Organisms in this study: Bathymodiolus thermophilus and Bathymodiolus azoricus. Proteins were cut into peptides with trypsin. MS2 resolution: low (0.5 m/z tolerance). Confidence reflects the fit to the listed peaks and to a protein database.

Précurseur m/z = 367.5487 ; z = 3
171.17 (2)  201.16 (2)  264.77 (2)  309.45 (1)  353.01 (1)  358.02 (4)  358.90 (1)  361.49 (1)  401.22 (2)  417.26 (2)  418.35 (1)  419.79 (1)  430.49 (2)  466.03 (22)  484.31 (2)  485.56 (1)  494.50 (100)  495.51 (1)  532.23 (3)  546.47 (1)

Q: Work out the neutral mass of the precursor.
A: It is 1099.624 Da, since (m/z − 1.00728) × 3 gives that value.

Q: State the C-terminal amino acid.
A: Lysine, symbol K.

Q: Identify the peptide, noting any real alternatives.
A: {"IGAEIAEAAKK": "99%"}

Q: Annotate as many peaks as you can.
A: 494.50 y(10)++, 466.03 y(9)++, 430.49 y(8)++, 417.26 y(4)